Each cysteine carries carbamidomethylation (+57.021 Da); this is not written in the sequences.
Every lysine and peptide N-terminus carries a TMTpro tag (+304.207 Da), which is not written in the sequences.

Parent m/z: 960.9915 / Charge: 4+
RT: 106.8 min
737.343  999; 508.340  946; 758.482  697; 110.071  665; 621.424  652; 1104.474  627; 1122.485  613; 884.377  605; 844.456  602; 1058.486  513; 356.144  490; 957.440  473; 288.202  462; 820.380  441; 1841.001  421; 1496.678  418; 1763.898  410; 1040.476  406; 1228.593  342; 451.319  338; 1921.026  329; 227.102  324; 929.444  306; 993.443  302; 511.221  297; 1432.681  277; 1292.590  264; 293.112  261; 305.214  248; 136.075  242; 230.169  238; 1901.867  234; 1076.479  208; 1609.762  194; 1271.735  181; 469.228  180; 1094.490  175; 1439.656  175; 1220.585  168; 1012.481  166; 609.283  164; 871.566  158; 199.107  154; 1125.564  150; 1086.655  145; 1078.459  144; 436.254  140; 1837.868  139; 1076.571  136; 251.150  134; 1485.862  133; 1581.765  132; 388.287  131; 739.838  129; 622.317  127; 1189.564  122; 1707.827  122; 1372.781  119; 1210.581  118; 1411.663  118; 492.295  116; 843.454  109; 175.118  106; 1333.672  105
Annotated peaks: b4 at 737.343, y2 at 508.340, y4 at 758.482, Imm-H at 110.071, y3 at 621.424, b7-H2O at 1104.474, b7 at 1122.485, b5 at 884.377, b7-CH4SO at 1058.486, int PEE at 356.144, b6-CH4SO at 957.440, b5-CH4SO at 820.380, y14 at 1841.001, b11 at 1496.678, b9-CH4SO at 1228.593, y1 at 451.319, int PE at 227.102, b6(2+) at 511.221, b11-CH4SO at 1432.681, b9 at 1292.590, int YE at 293.112, whole tag at 305.214, Imm-Y at 136.075, b14 at 1901.867, b12 at 1609.762, y9 at 1271.735, int PEEL at 469.228, a7 at 1094.490, b10 at 1439.656, b8-H2O(2+) at 609.283, y5 at 871.566, int PE-CO at 199.107, y7 at 1086.655, b1 at 436.254, b14-CH4SO at 1837.868, int IH at 251.150, y11 at 1485.862, a12 at 1581.765, b11-H2O(2+) at 739.838, b3 at 622.317, y10 at 1372.781, a10 at 1411.663
Likeliest peptide: MGEDM[Oxidation]HTIGFGIYEVPEELTGQTNIHLGK (confidence 0.99)
Modifications: oxidation on M5; Theoretical neutral mass: 3839.9359 Da; Mass error: +0.2 ppm; Explained intensity: 74%; Bonds covered: 21 of 28; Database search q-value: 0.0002; Observed mass: 3839.937 Da; Order taken from the database: G2-E3, I8-G9, Y13-E14, P16-E18, G21-Q22, T23-N24

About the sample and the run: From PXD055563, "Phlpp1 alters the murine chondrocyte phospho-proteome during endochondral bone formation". Sample organism: Mus musculus. The sample: material: chondrocytes; extract: total protein (unenriched); fraction: 01. Protein cleavage by trypsin. Analysis was carried out on Orbitrap Fusion Lumos.